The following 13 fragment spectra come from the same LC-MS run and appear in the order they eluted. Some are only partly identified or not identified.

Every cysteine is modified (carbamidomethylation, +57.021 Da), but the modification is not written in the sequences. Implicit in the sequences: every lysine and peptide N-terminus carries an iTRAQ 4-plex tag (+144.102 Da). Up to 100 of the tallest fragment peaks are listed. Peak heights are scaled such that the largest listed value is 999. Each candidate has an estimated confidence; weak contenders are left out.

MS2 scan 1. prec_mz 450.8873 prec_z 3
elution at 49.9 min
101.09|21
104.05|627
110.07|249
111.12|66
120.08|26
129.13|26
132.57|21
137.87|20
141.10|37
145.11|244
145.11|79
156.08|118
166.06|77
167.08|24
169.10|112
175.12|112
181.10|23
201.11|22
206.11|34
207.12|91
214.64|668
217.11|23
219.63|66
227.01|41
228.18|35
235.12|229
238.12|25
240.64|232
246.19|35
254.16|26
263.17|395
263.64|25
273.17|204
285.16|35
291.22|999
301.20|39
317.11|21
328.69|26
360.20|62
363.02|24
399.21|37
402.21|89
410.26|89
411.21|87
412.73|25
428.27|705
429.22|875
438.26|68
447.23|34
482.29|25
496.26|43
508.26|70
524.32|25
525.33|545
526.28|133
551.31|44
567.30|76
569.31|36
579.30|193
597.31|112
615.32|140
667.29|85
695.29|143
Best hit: QSS(+79.97)PAMPHK, probability 98%
Mass error: -0.4 ppm; Taxon: Mus musculus
Annotated peaks: 291.22 y1, 429.22 b3-H3PO4, 428.27 y2, 214.64 y2++, 104.05 imm. M, 525.33 y3, 263.17 y3++, 110.07 imm. H, 145.11 tag ion, 235.12 internal PH, 273.17 b1, 695.29 b5, 526.28 b4-H3PO4, 169.10 internal PA, 597.31 b5-H3PO4, 207.12 internal PH-CO, 410.26 y2-H2O, 667.29 a5, 360.20 b2, 141.10 internal PA-CO, 328.69 y4++, 412.73 y6++

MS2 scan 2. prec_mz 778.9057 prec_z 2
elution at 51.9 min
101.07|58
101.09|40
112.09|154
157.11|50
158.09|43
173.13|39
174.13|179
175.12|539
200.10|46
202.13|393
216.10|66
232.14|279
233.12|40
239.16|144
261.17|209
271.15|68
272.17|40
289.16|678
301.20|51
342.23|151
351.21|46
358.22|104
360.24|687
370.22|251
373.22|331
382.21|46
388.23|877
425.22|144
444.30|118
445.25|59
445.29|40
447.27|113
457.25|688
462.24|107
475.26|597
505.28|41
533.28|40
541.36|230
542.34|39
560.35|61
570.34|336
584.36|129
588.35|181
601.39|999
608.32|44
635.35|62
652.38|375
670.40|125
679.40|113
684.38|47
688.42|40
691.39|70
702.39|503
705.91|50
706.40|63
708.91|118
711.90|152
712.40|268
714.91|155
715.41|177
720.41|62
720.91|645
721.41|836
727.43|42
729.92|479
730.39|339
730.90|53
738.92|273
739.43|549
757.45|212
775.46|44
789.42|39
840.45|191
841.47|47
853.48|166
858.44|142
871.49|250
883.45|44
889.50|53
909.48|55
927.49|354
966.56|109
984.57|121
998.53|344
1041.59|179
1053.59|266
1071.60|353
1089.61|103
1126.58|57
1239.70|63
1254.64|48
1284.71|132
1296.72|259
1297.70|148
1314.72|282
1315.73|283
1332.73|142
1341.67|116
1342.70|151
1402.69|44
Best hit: GSVSLNSS(+79.97)PKGR, probability 90%; alternatively GSVSLNS(+79.97)SPKGR, probability 10%
Mass error: +0.3 ppm; Taxon: Mus musculus
Annotated peaks, assuming the first: 601.39 y4, 388.23 b3, 457.25 b4-H2O, 360.24 a3, 289.16 b2, 475.26 b4, 175.12 y1, 702.39 b6, 729.92 prec-H3PO4++, 202.13 b1, 1071.60 y9-H3PO4, 570.34 b5-H2O, 232.14 y2, 370.22 b3-H2O, 871.49 y7-H3PO4, 757.45 y6-H3PO4, 261.17 a2, 588.35 b5, 174.13 a1, 112.09 imm. R-NH3, 858.44 b8-H3PO4, 1284.71 b11-H3PO4, 584.36 y4-NH3, 984.57 y8-H3PO4, 447.27 a4, 271.15 b2-H2O, 560.35 a5, 157.11 y1-H2O, 684.38 b6-H2O, 158.09 y1-NH3, 789.42 b7

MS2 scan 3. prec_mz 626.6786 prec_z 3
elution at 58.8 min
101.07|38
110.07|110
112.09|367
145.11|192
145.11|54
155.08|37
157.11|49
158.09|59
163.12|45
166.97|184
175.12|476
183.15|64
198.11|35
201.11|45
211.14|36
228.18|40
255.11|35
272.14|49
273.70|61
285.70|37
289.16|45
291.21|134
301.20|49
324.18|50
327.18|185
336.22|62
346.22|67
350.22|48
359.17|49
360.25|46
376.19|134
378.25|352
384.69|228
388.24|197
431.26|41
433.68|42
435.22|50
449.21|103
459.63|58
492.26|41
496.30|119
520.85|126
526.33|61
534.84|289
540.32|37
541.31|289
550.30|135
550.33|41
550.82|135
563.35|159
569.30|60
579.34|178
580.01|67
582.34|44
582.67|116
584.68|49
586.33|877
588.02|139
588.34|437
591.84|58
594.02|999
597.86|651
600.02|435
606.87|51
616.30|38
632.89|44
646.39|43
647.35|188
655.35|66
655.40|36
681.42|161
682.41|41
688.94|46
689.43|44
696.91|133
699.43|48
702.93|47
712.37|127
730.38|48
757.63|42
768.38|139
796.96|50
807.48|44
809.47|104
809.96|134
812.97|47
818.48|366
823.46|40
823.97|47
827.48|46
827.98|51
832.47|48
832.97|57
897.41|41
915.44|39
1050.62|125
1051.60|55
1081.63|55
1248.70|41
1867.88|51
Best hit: SRPLTPKGS(+79.97)PLSNR, probability 99%
Mass error: +0.6 ppm; Taxon: Mus musculus
Annotated peaks: 594.02 prec-H3PO4+++, 586.33 y5, 597.86 b9-H3PO4++, 175.12 y1, 112.09 imm. R-NH3, 541.31 y9-H3PO4++, 534.84 b7++, 388.24 b2, 145.11 tag ion, 681.42 b5-H2O, 563.35 b8++, 376.19 y3, 696.91 y12-H3PO4++, 712.37 y7-H3PO4, 655.35 y6-H3PO4, 183.15 internal PL-CO, 526.33 b7-NH3++, 569.30 y5-NH3, 158.09 y1-NH3, 591.84 y10-H3PO4++, 1081.63 y9-H3PO4, 359.17 y3-NH3, 157.11 y1-H2O, 272.14 y2-NH3, 350.22 b5++, 699.43 b5, 702.93 b11-H3PO4++, 360.25 a2, 289.16 y2, 646.39 b10-H3PO4++, 211.14 internal PL

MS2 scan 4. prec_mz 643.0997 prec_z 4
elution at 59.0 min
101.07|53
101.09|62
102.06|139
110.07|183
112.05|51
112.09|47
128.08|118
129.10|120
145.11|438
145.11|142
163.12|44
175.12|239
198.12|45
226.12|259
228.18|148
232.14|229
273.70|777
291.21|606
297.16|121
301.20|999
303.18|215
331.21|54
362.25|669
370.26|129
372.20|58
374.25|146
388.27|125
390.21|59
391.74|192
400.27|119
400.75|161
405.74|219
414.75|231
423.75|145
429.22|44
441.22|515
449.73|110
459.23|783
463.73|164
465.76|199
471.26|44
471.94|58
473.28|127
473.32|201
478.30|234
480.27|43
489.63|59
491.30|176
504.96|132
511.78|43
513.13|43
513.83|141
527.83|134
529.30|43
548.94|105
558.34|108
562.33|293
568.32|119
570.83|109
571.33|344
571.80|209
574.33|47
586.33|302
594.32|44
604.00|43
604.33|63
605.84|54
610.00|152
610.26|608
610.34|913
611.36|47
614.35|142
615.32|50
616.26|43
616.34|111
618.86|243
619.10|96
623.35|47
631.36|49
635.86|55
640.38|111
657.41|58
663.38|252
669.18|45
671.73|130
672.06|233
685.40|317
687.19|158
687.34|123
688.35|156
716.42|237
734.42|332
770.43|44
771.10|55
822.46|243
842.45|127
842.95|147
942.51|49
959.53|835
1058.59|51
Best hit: SASS(+79.97)PKPDTKVPQATAEAK, probability 95%
Mass error: +1.9 ppm; Taxon: Mus musculus
Annotated peaks: 959.53 y8, 459.23 b4-H3PO4, 362.25 y2, 291.21 y1, 145.11 tag ion, 734.42 y6, 685.40 internal PDTKV, 586.33 internal KPDT, 562.33 y4, 663.38 y5, 822.46 y13++, 716.42 y11++, 672.06 y15+++ 13C, 414.75 b6-H3PO4++, 232.14 b1, 303.18 b2, 473.32 internal TKV, 491.30 y3, 463.73 b6++, 102.06 imm. E, 671.73 y15+++, 473.28 y3-H2O, 297.16 internal PQA, 390.21 b3, 372.20 b3-H2O, 101.07 imm. Q, 1058.59 y9, 942.51 y8-NH3, 471.26 y8-H2O++

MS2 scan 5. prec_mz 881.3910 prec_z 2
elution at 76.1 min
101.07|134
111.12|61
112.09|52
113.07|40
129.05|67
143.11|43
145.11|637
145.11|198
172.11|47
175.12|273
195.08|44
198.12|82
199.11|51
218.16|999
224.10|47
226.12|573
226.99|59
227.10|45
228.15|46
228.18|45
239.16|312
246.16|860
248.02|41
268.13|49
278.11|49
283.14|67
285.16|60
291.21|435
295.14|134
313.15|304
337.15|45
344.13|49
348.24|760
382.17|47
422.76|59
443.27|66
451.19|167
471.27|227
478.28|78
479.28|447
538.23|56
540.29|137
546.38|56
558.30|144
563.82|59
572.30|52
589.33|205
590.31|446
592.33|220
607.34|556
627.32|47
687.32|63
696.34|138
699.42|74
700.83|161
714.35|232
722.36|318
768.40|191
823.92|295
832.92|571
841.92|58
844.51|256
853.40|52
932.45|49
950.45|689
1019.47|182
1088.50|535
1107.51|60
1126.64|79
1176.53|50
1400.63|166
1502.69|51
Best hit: TPQSSS(+79.97)PMDQMGK, probability 90%; alternatively TPQSS(+79.97)SPMDQMGK, probability 10%
Mass error: -2.5 ppm; Taxon: Mus musculus
Annotated peaks, assuming the first: 218.16 a1, 246.16 b1, 348.24 y2, 950.45 y7, 145.11 tag ion, 226.12 internal PQ, 607.34 y4, 479.28 y3, 590.31 y4-NH3, 291.21 y1, 722.36 y5, 313.15 internal PQS, 714.35 b6-H3PO4, 471.27 b3, 589.33 y4-H2O, 1019.47 y8-H3PO4, 558.30 b4, 540.29 b4-H2O, 295.14 internal PQS-H2O, 101.07 imm. Q, 198.12 internal PQ-CO, 443.27 a3, 853.40 y6, 344.13 internal PMD, 932.45 y7-H2O, 627.32 b5-H2O

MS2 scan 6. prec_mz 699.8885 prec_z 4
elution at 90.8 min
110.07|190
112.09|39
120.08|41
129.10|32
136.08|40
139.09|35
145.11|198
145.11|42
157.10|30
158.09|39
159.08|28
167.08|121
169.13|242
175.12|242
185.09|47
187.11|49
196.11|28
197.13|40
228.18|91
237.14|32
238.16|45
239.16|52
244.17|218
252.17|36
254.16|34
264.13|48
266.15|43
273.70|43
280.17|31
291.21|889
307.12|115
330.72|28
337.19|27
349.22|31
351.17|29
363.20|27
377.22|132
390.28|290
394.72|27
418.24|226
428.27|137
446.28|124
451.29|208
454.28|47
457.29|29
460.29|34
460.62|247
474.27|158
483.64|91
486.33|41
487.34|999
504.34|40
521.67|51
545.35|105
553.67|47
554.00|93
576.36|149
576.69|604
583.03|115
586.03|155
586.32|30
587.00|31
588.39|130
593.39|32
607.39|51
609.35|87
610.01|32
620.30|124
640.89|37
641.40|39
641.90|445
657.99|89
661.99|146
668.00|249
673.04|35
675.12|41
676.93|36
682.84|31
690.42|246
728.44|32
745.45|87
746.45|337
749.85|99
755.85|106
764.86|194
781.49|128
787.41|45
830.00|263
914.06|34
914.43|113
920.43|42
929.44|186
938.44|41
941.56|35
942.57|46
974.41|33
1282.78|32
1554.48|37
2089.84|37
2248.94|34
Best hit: KSPSGPVKS(+79.97)PPLS(+79.97)PVGTTPVK, probability 99%
Mass error: +5.8 ppm; Taxon: Mus musculus
Annotated peaks: 487.34 y3, 291.21 y1, 641.90 b9-H3PO4++, 746.45 y6, 390.28 y2, 690.42 b10-H3PO4++, 244.17 y3++, 145.11 tag ion, 588.39 y4, 745.45 b5, 607.39 b8++, 942.57 y8, 486.33 b2-H2O, 504.34 b2, 941.56 b7, 728.44 y6-H2O, 1282.78 b9-H3PO4

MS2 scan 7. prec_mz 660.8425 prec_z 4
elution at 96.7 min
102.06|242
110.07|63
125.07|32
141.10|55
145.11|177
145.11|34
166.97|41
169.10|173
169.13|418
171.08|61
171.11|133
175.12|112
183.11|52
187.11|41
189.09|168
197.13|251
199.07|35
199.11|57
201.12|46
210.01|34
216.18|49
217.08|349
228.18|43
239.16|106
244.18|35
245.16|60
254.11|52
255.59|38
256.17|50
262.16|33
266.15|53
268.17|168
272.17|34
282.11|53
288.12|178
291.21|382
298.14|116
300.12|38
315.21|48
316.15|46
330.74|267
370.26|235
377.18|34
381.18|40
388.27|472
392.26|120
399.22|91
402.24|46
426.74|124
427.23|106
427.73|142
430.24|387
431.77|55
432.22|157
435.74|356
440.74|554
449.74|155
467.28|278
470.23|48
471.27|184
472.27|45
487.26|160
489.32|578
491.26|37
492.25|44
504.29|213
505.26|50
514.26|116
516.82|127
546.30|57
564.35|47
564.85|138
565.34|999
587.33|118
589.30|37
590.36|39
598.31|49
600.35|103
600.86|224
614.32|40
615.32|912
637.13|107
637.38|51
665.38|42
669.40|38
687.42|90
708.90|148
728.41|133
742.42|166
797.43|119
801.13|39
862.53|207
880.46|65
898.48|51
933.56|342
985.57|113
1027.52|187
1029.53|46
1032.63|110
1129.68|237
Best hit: VADGQIS(+79.97)TEVSEAPVASDKPK, probability 90%; alternatively VADGQIST(+79.97)EVSEAPVASDKPK, probability 10%
Mass error: -0.4 ppm
Annotated peaks, assuming the first: 565.34 y8++, 615.32 b5, 388.27 y2, 169.13 internal PV-CO, 430.24 b3, 291.21 y1, 217.08 internal SE, 933.56 y6, 467.28 y6++, 330.74 y3++, 197.13 internal PV, 102.06 imm. E, 1129.68 y8, 370.26 y2-H2O, 600.86 y9++, 862.53 y5, 1027.52 b9-H3PO4, 288.12 internal SEA, 145.11 tag ion, 169.10 internal AP, 268.17 internal APV, 189.09 internal SE-CO, 742.42 internal PVASDK, 487.26 b4, 708.90 y11++, 728.41 b6, 171.11 internal VA, 516.82 y7++, 797.43 b7-H3PO4, 587.33 a5, 298.14 internal EAP, 1032.63 y7, 546.30 internal ASDK, 141.10 internal AP-CO, 431.77 y5++, 898.48 b8-H3PO4, 216.18 a1, 470.23 internal PVASD, 315.21 b2, 402.24 a3, 316.15 internal EVS, 665.38 y10++, 187.11 internal VS, 244.18 b1, 199.07 internal SE-H2O

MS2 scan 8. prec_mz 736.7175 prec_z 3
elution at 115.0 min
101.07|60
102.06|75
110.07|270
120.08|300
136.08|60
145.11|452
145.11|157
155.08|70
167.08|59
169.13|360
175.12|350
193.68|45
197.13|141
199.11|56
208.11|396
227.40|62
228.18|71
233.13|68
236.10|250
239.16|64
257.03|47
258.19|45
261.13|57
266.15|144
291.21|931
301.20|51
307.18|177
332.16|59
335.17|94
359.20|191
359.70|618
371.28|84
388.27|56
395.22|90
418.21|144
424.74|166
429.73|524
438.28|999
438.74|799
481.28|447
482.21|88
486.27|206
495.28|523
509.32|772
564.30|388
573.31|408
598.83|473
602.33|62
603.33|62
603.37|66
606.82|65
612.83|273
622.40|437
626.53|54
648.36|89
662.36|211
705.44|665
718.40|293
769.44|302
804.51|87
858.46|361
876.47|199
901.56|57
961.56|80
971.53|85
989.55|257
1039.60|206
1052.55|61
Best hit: EGKDASLSS(+79.97)PVM(+15.99)LAFK, probability 80%; alternatively EGKDASLS(+79.97)SPVM(+15.99)LAFK, probability 20%
Taxon: Mus musculus
Annotated peaks, assuming the first: 438.28 y2, 291.21 y1, 438.74 b6++, 509.32 y3, 705.44 y5-CH4SO, 359.70 b4++, 429.73 b6-H2O++, 495.28 b7++, 145.11 tag ion, 622.40 y4, 573.31 b9-H3PO4++, 858.46 b6-H2O, 169.13 internal PV-CO, 769.44 y5, 120.08 imm. F, 718.40 b4, 989.55 b7, 486.27 b7-H2O++, 876.47 b6, 197.13 internal PV, 395.22 b5++, 804.51 y6-CH4SO, 971.53 b7-H2O, 961.56 a7, 102.06 imm. E, 233.13 internal M(+15.99)L-CO, 603.37 b3, 332.16 internal M(+15.99)LA, 261.13 internal M(+15.99)L, 901.56 y7-CH4SO

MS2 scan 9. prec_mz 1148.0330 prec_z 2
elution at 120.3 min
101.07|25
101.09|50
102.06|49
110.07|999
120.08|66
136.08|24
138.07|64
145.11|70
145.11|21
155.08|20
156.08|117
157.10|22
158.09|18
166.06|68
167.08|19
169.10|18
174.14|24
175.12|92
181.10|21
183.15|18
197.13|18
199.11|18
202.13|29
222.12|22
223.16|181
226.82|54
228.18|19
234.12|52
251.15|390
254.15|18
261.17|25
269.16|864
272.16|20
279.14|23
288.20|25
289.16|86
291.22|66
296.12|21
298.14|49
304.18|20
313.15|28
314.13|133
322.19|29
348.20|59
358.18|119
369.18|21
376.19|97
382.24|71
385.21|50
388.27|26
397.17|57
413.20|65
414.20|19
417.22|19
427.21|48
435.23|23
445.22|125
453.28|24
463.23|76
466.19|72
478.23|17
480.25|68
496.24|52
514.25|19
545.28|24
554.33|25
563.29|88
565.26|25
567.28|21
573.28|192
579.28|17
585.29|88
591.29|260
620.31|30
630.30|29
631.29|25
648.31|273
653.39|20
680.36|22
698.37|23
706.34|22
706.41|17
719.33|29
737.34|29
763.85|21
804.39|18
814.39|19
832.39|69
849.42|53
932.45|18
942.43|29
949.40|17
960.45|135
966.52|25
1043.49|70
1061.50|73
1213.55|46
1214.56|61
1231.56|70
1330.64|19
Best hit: GSSSQGPSQTST(+79.97)PTDVTAIHL, probability 75%; alternatively GSSSQGPSQTS(+79.97)TPTDVTAIHL, probability 25%
Taxon: Mus musculus
Annotated peaks, assuming the first: 110.07 imm. H, 269.16 y2, 251.15 y2-H2O, 648.31 b6, 591.29 b5, 573.28 b5-H2O, 960.45 b9, 314.13 internal PTD, 445.22 b4-H2O, 358.18 b3-H2O, 376.19 b3, 585.29 internal PTDVTA, 563.29 a5, 289.16 b2, 463.23 b4, 1061.50 b10, 382.24 y3, 145.11 tag ion, 1231.56 b12-H3PO4, 1043.49 b10-H2O, 832.39 b8, 413.20 internal PTDV, 348.20 a3, 620.31 a6, 322.19 internal AIH, 630.30 b6-H2O, 202.13 b1, 942.43 b9-H2O, 313.15 internal PSQ, 966.52 y9, 261.17 a2, 554.33 y5, 101.07 imm. Q, 174.14 a1, 453.28 y4, 435.23 a4, 296.12 internal PTD-H2O, 181.10 internal PT-H2O, 272.16 internal VTA, 155.08 internal GP, 653.39 y6, 814.39 b8-H2O, 514.25 internal PTDVT, 199.11 internal PT, 254.15 internal VTA-H2O, 804.39 a8

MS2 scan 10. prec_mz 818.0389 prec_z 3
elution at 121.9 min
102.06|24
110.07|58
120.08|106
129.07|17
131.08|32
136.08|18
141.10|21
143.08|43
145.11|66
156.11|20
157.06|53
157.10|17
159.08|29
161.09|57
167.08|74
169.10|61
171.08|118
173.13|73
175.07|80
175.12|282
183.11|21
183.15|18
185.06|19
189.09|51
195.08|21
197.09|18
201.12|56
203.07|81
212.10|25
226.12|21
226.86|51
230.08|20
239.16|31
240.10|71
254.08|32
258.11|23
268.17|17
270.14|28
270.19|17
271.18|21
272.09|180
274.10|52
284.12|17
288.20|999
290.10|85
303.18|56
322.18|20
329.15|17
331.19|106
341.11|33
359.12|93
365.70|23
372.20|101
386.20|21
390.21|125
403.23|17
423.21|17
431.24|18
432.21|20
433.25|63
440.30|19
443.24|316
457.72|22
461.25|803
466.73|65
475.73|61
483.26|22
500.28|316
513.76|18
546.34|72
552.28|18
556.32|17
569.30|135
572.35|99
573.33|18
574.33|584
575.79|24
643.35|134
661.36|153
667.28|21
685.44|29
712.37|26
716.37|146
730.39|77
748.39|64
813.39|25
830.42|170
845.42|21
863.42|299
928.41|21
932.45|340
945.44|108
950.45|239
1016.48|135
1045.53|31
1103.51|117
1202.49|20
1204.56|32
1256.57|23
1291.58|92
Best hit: SASAISSDSISTSADNFS(+79.97)PDLR, probability 99%
Mass error: +1.0 ppm; Taxon: Mus musculus
Annotated peaks: 288.20 y2, 461.25 b4, 574.33 b5, 932.45 b9-H2O, 443.24 b4-H2O, 500.28 y4, 863.42 b8, 175.12 y1, 950.45 b9, 272.09 internal SSD-H2O, 830.42 y7-H3PO4, 661.36 b6, 716.37 y6-H3PO4, 1016.48 y9-H3PO4, 569.30 y5-H3PO4, 643.35 b6-H2O, 390.21 b3, 171.08 internal ST-H2O, 1103.51 y10-H3PO4, 945.44 y8-H3PO4, 120.08 imm. F, 372.20 b3-H2O, 1291.58 y12-H3PO4, 290.10 internal SSD, 203.07 internal SD, 175.07 internal SS, 730.39 b7-H2O, 173.13 internal IS-CO, 546.34 a5, 145.11 tag ion, 748.39 b7, 433.25 a4, 161.09 internal ST-CO, 303.18 b2, 201.12 internal IS, 157.06 internal SS-H2O, 274.10 internal SAD, 189.09 internal ST, 1204.56 y11-H3PO4, 131.08 internal AS-CO, 1045.53 b10-H2O, 159.08 internal AS, 483.26 y4-NH3, 845.42 b8-H2O, 183.11 internal IS-H2O, 667.28 y5, 386.20 y3-NH3, 271.18 y2-NH3, 230.08 internal DN, 185.06 internal SD-H2O, 556.32 b5-H2O, 270.19 y2-H2O, 403.23 y3

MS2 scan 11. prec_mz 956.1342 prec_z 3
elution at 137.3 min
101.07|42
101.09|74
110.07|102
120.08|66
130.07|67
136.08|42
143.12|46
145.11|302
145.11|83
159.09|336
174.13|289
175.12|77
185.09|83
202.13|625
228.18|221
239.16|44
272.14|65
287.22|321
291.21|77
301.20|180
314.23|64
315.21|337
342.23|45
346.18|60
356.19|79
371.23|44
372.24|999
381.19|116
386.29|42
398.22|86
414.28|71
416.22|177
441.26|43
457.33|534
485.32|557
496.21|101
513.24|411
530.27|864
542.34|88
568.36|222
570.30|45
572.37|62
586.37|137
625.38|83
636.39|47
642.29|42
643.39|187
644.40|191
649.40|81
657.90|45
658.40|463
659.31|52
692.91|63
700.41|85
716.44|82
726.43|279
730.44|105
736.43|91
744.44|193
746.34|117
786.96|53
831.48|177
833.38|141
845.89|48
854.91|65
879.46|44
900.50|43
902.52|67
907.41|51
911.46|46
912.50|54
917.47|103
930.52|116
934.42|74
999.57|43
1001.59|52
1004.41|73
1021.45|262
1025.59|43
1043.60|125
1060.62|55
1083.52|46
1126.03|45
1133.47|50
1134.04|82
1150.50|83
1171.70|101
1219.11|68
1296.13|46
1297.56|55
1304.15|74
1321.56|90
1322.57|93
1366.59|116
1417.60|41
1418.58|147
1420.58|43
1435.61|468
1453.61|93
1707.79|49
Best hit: GLGLTGTWLKS(+79.97)SFESTSSEPSGRN, probability 60%; alternatively GLGLTGTWLKSS(+79.97)FESTSSEPSGRN, probability 35%
Taxon: Mus musculus
Annotated peaks, assuming the first: 372.24 b3, 530.27 y5, 202.13 b1, 485.32 b4, 457.33 a4, 658.40 b10++, 513.24 y5-NH3, 315.21 b2, 159.09 imm. W, 287.22 a2, 145.11 tag ion, 174.13 a1, 726.43 b7-H2O, 1021.45 y10, 568.36 b5-H2O, 744.44 b7, 643.39 b6, 833.38 y8, 586.37 b5, 1043.60 b9, 746.34 y7, 1366.59 y13-H2O, 930.52 b8, 1453.61 y14-H3PO4, 736.43 b12-H3PO4++, 398.22 internal PSGR, 625.38 b6-H2O, 1150.50 y11, 185.09 internal PS, 716.44 a7, 649.40 b10-H2O++, 934.42 y9, 902.52 a8, 120.08 imm. F, 272.14 y2-NH3, 692.91 b11-H3PO4++, 572.37 internal WLK, 346.18 y3, 1297.56 y12, 659.31 y6, 1133.47 y11-NH3, 1025.59 b9-H2O, 386.29 internal LK, 642.29 y6-NH3

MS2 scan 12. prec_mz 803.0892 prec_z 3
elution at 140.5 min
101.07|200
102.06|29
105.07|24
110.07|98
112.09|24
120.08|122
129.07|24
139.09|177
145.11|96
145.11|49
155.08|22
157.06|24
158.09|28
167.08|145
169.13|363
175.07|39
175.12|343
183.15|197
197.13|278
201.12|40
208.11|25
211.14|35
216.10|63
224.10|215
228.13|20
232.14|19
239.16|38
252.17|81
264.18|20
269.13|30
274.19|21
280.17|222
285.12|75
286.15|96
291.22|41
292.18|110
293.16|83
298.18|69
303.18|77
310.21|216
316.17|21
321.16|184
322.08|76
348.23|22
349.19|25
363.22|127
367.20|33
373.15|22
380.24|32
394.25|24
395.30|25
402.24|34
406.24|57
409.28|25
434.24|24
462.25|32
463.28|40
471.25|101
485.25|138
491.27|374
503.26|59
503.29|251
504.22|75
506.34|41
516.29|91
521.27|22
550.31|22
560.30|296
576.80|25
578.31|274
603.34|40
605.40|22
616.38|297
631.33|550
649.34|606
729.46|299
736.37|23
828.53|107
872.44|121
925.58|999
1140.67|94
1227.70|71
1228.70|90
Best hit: FAQSAPGS(+79.97)PLSSQPVLITVQR, probability 99%
Mass error: +1.1 ppm; Taxon: Mus musculus
Annotated peaks: 925.58 y8, 649.34 b5, 631.33 b5-H2O, 491.27 b3, 169.13 internal PV-CO, 175.12 y1, 729.46 y6, 616.38 y5, 560.30 b4-H2O, 197.13 internal PV, 578.31 b4, 503.29 y4, 280.17 internal PLS-H2O, 310.21 internal PVL, 101.07 imm. Q, 183.15 internal PL-CO, 363.22 b2, 120.08 imm. F, 872.44 b8-H3PO4, 292.18 b1, 828.53 y7, 145.11 tag ion, 286.15 y2-NH3, 1140.67 y10, 1228.70 y11 13C, 303.18 y2, 322.08 internal PGS(+79.97), 1227.70 y11, 298.18 internal PLS, 216.10 internal QS, 201.12 internal LS, 463.28 a3, 175.07 internal SS, 211.14 internal PL, 402.24 y3, 158.09 y1-NH3, 112.09 imm. R-NH3, 157.06 internal SS-H2O, 155.08 internal PG, 550.31 a4, 228.13 internal VQ, 264.18 a1

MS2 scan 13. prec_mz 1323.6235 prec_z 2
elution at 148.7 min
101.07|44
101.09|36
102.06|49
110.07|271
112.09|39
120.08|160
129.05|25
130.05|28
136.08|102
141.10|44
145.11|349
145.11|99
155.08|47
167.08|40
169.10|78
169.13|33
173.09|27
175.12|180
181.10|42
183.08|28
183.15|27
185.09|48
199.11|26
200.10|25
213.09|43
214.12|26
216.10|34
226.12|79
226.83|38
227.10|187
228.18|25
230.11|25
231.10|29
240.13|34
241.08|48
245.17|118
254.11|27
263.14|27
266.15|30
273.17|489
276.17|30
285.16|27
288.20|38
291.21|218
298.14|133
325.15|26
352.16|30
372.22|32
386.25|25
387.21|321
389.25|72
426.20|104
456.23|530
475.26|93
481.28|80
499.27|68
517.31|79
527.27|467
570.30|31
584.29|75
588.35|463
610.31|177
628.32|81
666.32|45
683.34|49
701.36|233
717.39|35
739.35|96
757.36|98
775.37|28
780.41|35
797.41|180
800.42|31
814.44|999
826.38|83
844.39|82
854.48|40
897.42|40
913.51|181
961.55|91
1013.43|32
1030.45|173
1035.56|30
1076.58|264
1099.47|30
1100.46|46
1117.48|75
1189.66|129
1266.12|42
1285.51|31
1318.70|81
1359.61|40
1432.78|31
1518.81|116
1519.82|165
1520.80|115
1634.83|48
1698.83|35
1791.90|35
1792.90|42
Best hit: QNS(+79.97)ATESADSIEIYVPEAQTRL, probability 95%
Mass error: -0.7 ppm; Taxon: Mus musculus
Annotated peaks: 814.44 y7, 456.23 b3-H3PO4, 273.17 b1, 527.27 b4-H3PO4, 588.35 y5, 145.11 tag ion, 387.21 b2, 1076.58 y9, 227.10 internal PE, 913.51 y8, 797.41 y7-NH3, 1030.45 b9-H3PO4, 1519.82 y13 13C, 298.14 internal PEA, 1189.66 y10, 245.17 a1, 1518.81 y13, 426.20 internal PEAQ, 136.08 imm. Y, 757.36 b6-H3PO4, 844.39 b7-H3PO4, 628.32 b5-H3PO4, 1318.70 y11, 517.31 y4, 1117.48 b10-H3PO4, 389.25 y3, 102.06 imm. E, 683.34 internal PEAQTR, 155.08 internal AT-H2O, 101.07 imm. Q, 213.09 internal TE-H2O, 1792.90 y16 13C, 1359.61 b12-H3PO4, 112.09 imm. R-NH3, 288.20 y2, 717.39 y6, 1791.90 y16, 372.22 y3-NH3, 231.10 internal TE, 173.09 internal AT, 263.14 internal YV, 199.11 internal PE-CO, 230.11 internal QT, 200.10 internal AQ

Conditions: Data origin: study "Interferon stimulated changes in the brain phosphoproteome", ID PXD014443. The sample was taken from Mus musculus. Sample details: material: primary astrocytes; extract: singly phosphorylated peptides; fraction: 2. enzyme=trypsin. Data were collected on Q Exactive.